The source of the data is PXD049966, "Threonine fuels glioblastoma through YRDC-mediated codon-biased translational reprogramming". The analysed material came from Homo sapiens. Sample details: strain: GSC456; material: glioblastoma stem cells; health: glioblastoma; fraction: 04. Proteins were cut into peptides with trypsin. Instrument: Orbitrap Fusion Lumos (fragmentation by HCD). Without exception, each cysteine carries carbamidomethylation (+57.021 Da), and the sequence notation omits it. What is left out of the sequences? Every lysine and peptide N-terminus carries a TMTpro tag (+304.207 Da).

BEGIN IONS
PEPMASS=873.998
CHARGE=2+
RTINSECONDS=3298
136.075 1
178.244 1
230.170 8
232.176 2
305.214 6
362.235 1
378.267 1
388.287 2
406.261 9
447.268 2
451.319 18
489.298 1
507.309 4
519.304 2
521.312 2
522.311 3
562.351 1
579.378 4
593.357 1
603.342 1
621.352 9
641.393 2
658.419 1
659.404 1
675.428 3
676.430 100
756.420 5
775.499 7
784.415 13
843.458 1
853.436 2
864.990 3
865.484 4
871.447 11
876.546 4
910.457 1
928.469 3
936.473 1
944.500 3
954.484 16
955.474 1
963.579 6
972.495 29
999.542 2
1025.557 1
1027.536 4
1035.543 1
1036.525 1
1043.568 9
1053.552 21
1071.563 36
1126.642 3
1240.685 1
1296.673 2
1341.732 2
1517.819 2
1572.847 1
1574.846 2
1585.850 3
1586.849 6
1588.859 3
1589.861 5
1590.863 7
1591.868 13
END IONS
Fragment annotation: 451.319 [y1] | 579.378 [y2] | 676.430 [y3] | 775.499 [y4] | 876.546 [y5] | 963.579 [y6] | 1126.642 [y7] | 1240.685 [y8] | 1341.732 [y9] | 406.261 [b1] | 507.309 [b2] | 621.352 [b3] | 784.415 [b4] | 871.447 [b5] | 972.495 [b6] | 1071.563 [b7] | 1296.673 [b9] | 562.351 [y2-NH3] | 658.419 [y3-H2O] | 659.404 [y3-NH3] | 489.298 [b2-H2O] | 603.342 [b3-H2O] | 853.436 [b5-H2O] | 954.484 [b6-H2O] | 955.474 [b6-NH3] | 1053.552 [b7-H2O] | 378.267 [a1] | 593.357 [a3] | 756.420 [a4] | 944.500 [a6] | 1043.568 [a7] | 864.990 [p-H2O^2] | 865.484 [p-NH3^2] | 136.075 [imm Y] | 305.214 [cleaved tag]
Suggested sequence: TTNYSTVPQK
Match confidence: almost certain
Lower-ranked matches: -
Modified residues: only the fixed ones; Calculated monoisotopic mass: 1745.9809 Da; Share of listed intensity explained: 80%; Backbone bonds with an ion: 9 of 9; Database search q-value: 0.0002; Observed mass: 1745.981 Da; Order taken from the database: none